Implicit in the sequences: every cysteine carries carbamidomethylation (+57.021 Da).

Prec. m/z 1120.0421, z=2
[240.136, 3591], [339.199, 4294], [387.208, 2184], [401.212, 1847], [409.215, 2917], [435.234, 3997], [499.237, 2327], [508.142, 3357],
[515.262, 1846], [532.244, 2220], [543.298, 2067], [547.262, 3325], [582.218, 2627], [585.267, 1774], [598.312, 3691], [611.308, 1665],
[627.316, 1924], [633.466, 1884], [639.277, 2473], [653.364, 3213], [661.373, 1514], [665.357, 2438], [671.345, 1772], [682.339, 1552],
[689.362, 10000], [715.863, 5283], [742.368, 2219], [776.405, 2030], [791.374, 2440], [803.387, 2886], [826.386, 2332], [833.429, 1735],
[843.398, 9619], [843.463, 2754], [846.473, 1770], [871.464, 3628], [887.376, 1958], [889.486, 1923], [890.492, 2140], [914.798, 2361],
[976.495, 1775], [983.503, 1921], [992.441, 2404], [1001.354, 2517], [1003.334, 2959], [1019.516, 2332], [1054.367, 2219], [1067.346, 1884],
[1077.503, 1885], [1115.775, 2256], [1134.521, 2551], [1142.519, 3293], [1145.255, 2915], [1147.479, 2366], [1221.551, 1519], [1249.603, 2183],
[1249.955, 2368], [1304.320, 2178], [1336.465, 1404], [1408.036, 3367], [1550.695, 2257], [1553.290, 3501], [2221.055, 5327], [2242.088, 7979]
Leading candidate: FASVQGVSLESGSFPSYSAYR, probable, 90%
Mods: none | Molecular formula: C101H147N25O33 | Precursor error: +4.6 ppm | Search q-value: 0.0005 | Source protein: Collagen alpha-1(XII) chain (Col12a1, Q60847) | Location: 2536-2556 | Species: Mus musculus | Measured neutral mass: 2238.070 Da | Order not fixed by the main ion series: F1-V7, P15-S18, A19-R21
Annotation:
m/z 387.208: b4-H2O
m/z 409.215: y3
m/z 515.262: b5-H2O
m/z 671.345: b7-H2O
m/z 689.362: b7
m/z 776.405: b8
m/z 826.386: y7-NH3
m/z 843.398: y7
m/z 871.464: b9-H2O
m/z 889.486: b9
m/z 890.492: b9 13C
m/z 1077.503: y9
m/z 1134.521: y10
m/z 1221.551: y11
m/z 1249.603: b13
m/z 1550.695: y14

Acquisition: organism=Mus musculus. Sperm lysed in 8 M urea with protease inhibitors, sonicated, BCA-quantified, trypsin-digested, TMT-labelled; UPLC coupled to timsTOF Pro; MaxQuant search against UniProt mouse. Cleavage enzyme: trypsin. For these measurements the instrument was timsTOF Pro. Processing: isotope clusters collapsed and converted to charge 1; other peaks left as measured.